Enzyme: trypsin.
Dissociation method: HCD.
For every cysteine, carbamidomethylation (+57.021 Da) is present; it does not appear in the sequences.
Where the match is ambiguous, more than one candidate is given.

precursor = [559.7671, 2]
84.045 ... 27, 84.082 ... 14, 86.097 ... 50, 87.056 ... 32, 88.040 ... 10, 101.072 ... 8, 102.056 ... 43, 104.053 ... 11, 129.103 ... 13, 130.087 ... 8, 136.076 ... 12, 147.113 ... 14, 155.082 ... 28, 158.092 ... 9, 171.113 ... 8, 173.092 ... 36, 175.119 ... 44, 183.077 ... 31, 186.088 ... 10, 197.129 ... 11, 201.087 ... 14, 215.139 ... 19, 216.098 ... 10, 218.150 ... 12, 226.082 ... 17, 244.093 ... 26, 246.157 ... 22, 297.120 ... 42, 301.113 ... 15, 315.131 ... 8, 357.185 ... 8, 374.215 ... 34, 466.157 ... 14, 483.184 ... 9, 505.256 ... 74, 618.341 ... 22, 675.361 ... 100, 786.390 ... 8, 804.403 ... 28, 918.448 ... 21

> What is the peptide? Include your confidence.
EANEGLMQAR [0.99]

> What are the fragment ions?
E-H2O immonium (84.045); L/I immonium (86.097); N immonium (87.056); Q immonium (101.072); a1 (102.056); M immonium (104.053); y1-NH3 (158.092); int(GL) (171.113); a2 (173.092); y1 (175.119); b2-H2O (183.077); int(AN) (186.088); b2 (201.087); int(NE-CO) (216.098); int(NE-H2O) (226.082); int(NE) (244.093); y2 (246.157); b3-H2O (297.120); int(NEG) (301.113); b3 (315.131); y3-NH3 (357.185); y3 (374.215); b5-H2O (483.184); y4 (505.256); y5 (618.341); y6 (675.361); y7-H2O (786.390); y7 (804.403); y8 (918.448)

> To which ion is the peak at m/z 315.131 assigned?
The peak at m/z 315.131 is the ion b3, which here means the first 3 residues (EAN), charge 1+.

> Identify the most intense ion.
At m/z 675.361 the ion is y6, which denotes the last 6 residues (GLMQAR), charge 1+.